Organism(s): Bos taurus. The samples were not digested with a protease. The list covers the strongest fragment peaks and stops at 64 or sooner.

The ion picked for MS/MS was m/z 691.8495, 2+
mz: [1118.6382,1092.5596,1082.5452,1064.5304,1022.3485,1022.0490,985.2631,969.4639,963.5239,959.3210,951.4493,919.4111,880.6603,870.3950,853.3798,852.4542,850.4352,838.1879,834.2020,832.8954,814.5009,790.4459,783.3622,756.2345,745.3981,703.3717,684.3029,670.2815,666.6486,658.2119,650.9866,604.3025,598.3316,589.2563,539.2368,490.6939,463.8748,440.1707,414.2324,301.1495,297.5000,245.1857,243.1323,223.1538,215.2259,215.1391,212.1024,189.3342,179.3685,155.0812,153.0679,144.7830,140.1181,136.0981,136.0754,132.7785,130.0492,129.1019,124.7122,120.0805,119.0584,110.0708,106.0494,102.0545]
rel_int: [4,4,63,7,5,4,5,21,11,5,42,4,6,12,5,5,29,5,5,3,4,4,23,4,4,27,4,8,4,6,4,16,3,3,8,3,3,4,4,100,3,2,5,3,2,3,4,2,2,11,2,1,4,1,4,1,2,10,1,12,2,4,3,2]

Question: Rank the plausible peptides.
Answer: GNHMVMLSVIPGGA (secure, 99%)

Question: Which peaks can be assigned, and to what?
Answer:
mz,ion
301.1495,y4
414.2324,y5
440.1707,b4
539.2368,b5
670.2815,b6
783.3622,b7
870.3950,b8
969.4639,b9
1082.5452,b10
951.4493,b9-H2O
1064.5304,b10-H2O
155.0812,int(PG)
212.1024,int(PGG)
110.0708,imm(H)